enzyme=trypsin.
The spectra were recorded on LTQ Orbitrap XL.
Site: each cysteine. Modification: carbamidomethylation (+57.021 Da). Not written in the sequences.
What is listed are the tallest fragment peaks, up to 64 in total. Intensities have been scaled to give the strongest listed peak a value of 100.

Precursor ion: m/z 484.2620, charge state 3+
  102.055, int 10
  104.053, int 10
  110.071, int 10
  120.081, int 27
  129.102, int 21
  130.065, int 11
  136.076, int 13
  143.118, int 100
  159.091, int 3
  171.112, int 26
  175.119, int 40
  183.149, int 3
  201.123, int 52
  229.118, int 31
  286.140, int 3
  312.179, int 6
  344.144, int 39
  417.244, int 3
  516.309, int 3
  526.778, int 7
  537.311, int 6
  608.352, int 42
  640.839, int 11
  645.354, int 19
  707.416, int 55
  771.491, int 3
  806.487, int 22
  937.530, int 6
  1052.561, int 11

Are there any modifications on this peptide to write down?
None.

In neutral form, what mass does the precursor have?
By the relation M = (m/z − 1.00728) × 3, M is 1449.764 Da.

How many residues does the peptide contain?
Length: 13 residues.

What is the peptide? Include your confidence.
- AVDLDMVVAFSKR (0.99)

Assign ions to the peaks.
175.119,y1
537.311,y4
608.352,y5
707.416,y6
806.487,y7
937.530,y8
1052.561,y9
526.778,y9^2
640.839,y11^2
171.112,b2
286.140,b3
143.118,a2
201.123,int(DL-CO)
229.118,int(DL)
344.144,int(DLD)
104.053,immonium M
120.081,immonium F